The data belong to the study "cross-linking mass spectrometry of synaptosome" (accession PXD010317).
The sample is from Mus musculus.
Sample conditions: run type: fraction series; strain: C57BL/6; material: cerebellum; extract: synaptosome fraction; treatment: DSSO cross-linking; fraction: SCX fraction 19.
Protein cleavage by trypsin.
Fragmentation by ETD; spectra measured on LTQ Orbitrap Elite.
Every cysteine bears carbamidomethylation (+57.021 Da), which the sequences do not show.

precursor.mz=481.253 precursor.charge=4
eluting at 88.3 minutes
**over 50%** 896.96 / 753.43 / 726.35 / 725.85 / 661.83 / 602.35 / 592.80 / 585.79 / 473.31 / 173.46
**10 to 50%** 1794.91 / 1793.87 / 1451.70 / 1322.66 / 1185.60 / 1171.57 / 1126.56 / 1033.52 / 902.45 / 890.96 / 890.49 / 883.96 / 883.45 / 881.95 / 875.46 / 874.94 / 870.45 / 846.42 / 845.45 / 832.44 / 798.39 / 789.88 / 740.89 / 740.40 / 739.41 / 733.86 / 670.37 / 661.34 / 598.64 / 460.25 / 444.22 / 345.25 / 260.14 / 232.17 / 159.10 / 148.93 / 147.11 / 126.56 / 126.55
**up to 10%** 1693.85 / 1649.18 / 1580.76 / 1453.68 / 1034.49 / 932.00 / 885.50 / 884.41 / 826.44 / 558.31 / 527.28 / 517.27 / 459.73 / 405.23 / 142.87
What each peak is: 147.11 (y1) | 260.14 (z2) | 444.22 (z4) | 753.43 (z7) | 890.49 (z8) | 527.28 (z9^2+) | 592.80 (z10^2+) | 661.34 (z11^2+) | 725.85 (z12^2+) | 789.88 (z13^2+) | 846.42 (z14^2+) | 232.17 (c2) | 345.25 (c3) | 473.31 (c4) | 602.35 (c5) | 739.41 (c6) | 870.45 (c7) | 1033.52 (c8) | 517.27 (c8^2+) | 585.79 (c9^2+) | 740.40 (c12^2+) | 832.44 (c14^2+) | 896.96 (c15^2+) | 1185.60 (z10+H) | 1322.66 (z11+H) | 1451.70 (z12+H) | 661.83 (z11^2+ isotope) | 726.35 (z12^2+ isotope)
Possible peptides:
1) LTIQEHMYHVPLSPEK 0.99
Modified residues: none; Chemical formula: C87H136N22O25S; Monoisotopic mass: 1920.9768 Da; Backbone bonds with an ion: 11 of 15; Protein: Family with sequence similarity 171, member A1 (Fam171a1, A2ATK9); Position in protein: 513-528; Protein's organism: Mus musculus; Residues the ladder does not order: L1-T2, V10-L12, S13-P14